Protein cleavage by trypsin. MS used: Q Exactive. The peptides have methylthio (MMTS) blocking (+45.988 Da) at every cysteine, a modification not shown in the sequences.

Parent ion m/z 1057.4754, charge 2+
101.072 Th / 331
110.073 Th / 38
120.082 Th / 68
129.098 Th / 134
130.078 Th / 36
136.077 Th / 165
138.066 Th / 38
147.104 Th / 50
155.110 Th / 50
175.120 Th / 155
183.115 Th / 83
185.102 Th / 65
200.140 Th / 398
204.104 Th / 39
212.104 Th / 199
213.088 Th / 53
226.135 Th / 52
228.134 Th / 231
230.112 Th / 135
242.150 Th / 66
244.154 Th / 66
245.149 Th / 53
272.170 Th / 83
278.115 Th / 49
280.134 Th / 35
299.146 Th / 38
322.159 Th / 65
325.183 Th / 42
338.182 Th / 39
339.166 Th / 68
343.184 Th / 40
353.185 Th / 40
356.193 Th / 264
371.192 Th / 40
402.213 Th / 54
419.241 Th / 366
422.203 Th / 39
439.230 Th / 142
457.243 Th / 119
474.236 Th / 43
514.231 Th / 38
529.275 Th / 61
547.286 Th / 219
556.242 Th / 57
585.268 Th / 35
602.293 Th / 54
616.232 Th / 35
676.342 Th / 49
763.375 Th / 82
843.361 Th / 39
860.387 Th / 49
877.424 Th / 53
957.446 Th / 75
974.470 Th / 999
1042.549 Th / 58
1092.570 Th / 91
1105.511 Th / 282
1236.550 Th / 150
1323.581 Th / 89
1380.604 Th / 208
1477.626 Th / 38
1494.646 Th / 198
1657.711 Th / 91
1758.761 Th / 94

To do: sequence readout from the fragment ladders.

The precursor is at m/z 1057.4754, its charge is 2+, and its neutral mass is 2112.936 Da.

y-ion ladder, read starting at the C-terminus, from H2O plus a proton (19.018):
y1 175.120: +156.102 = R
y3 419.241: +244.121 = a gap consistent with F + P, or L/I + M
y5 676.342: +257.101 = a gap consistent with A + W, or E + Q
y6 763.375: +87.033 = S
y7 877.424: +114.049 = N
y8 974.470: +97.046 = P
y9 1105.511: +131.041 = M
y10 1236.550: +131.039 = M
y11 1323.581: +87.031 = S
y12 1380.604: +57.023 = G
y13 1494.646: +114.042 = N
y14 1657.711: +163.065 = Y
y15 1758.761: +101.050 = T
MH+ minus the last y ion: 355.18 = a gap of unknown composition

Starting from a proton (1.007), the b series reads from the N-terminus:
b2 228.134: +227.127 = a gap consistent with A + R, or L/I + N, or Q + V
b3 356.193: +128.059 = Q
b4 457.243: +101.050 = T

The steps fix [227.127]QTYNGSMMPNS[257.101][244.121]R, where a mass stands for residues that they leave open.

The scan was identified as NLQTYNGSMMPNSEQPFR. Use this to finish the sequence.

227.127 Da is NL, whose residues add up to 227.127.
257.101 Da is EQ, whose residues add up to 257.101.
244.121 Da is PF, whose residues add up to 244.121.
The peptide's calculated mass is 2112.936 Da.

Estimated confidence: secure
Ion assignments: [(101.07, "Imm-Q"), (120.08, "Imm-F"), (136.08, "Imm-Y"), (175.12, "y1"), (200.14, "a2"), (212.10, "internal PN"), (228.13, "b2"), (230.11, "internal QT"), (242.15, "internal LQ"), (278.12, "internal YN"), (338.18, "b3-H2O"), (339.17, "b3-NH3"), (356.19, "b3"), (402.21, "y3-NH3"), (419.24, "y3"), (439.23, "b4-H2O"), (457.24, "b4"), (602.29, "b5-H2O"), (676.34, "y5"), (763.38, "y6"), (860.39, "b8-H2O"), (877.42, "y7"), (957.45, "y8-NH3"), (974.47, "y8"), (1105.51, "y9"), (1236.55, "y10"), (1323.58, "y11"), (1380.60, "y12"), (1477.63, "y13-NH3"), (1494.65, "y13"), (1657.71, "y14"), (1758.76, "y15")]